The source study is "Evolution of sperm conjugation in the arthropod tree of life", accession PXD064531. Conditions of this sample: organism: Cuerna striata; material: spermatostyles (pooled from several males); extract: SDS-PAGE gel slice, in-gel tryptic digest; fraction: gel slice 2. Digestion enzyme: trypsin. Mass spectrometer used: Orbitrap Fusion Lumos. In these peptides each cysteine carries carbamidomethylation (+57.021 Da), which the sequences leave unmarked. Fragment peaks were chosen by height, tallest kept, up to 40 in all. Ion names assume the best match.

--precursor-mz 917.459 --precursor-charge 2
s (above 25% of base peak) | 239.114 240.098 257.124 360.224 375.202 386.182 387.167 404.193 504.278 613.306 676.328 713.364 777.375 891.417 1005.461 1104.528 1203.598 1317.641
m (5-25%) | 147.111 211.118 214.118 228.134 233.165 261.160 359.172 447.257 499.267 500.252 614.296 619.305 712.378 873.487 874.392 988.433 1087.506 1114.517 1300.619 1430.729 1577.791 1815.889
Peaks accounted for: 147.111 = y1 +K, 360.224 = y4 +GGV, 447.257 = y5 +S, 504.278 = y6 +G, 619.305 = y7 +D, 676.328 = y8 +G, 777.375 = y9 +T, 891.417 = y10 +N, 1005.461 = y11 +N, 1104.528 = y12 +V, 1203.598 = y13 +V, 1317.641 = y14 +N, 1430.729 = y15 +L, 1577.791 = y16 +F, 257.124 = b2 +QQ, 404.193 = b3 +F, 874.392 = y10-NH3, 988.433 = y11-NH3, 1087.506 = y12-NH3, 1300.619 = y14-NH3, 239.114 = b2-H2O, 240.098 = b2-NH3, 386.182 = b3-H2O, 387.167 = b3-NH3, 499.267 = b4-H2O, 500.252 = b4-NH3, 613.306 = b5-H2O, 614.296 = b5-NH3, 712.378 = b6-H2O, 713.364 = b6-NH3, 214.118 = int(NV), 228.134 = int(LN), 233.165 = int(FL-CO), 261.160 = int(FL), 375.202 = int(FLN)
Likeliest peptide: QQFLNVVNNTGDGSGGVK
Assignment confidence: 0.99
Modified residues: none
Monoisotopic mass: 1832.9017 Da
Bond coverage: 14 of 17
Neutral mass: 1832.903 Da
Order taken from the database: G15-V17